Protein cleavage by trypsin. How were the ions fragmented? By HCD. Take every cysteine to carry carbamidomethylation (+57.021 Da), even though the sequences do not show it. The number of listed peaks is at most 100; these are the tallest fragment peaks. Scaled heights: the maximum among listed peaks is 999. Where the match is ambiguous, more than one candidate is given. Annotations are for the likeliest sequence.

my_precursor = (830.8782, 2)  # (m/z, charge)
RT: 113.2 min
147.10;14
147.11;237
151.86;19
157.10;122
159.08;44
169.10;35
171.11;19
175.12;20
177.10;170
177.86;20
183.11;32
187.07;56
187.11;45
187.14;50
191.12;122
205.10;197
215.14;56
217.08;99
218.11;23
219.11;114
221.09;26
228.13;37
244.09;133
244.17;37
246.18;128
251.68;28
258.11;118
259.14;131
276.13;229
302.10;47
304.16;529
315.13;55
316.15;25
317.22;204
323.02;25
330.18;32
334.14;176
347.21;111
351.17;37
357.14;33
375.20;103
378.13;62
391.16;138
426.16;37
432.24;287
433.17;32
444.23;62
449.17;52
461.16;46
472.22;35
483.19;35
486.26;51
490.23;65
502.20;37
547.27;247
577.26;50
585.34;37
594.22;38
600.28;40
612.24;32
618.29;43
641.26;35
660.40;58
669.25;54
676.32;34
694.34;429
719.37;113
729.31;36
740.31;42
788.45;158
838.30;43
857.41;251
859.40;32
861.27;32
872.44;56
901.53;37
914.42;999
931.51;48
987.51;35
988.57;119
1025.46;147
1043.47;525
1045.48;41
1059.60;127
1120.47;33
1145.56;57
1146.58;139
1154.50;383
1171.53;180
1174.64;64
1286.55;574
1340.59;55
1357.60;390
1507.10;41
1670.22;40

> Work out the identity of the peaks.
914.42 (y8), 1286.55 (y11), 304.16 (b3), 1043.47 (y9), 694.34 (y6), 1357.60 (y12), 1154.50 (y10-NH3), 432.24 (y4), 857.41 (y7), 547.27 (y5), 147.11 (y1), 276.13 (int. GFA), 317.22 (y3), 205.10 (int. GF), 1171.53 (y10), 334.14 (int. FAD), 177.10 (int. GF-CO), 1025.46 (y9-H2O), 391.16 (int. GFAD), 244.09 (int. DQ), 246.18 (y2), 157.10 (b2), 191.12 (int. FA-CO), 258.11 (int. QE), 219.11 (int. FA), 347.21 (a4), 375.20 (b4), 490.23 (b5), 378.13 (int. FDD), 187.07 (int. AD), 315.13 (int. ADQ), 449.17 (int. FDDA), 577.26 (y10-H2O^2+), 302.10 (int. DDA), 159.08 (int. AD-CO), 618.29 (b6), 600.28 (b6-H2O), 426.16 (int. YFD), 729.31 (b7-H2O), 483.19 (int. GYFD), 472.22 (b5-H2O), 676.32 (y6-H2O), 221.09 (int. GY), 171.11 (int. AV)

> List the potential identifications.
VGFADQEGYFDDAVK
Assignment confidence: high, 99%
Next best: n/a

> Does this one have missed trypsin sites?
No, none.

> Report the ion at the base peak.
m/z 914.42: y8, the last 8 residues (GYFDDAVK), charge 1+.

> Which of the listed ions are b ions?
b2, b3, b4, b5 and b6.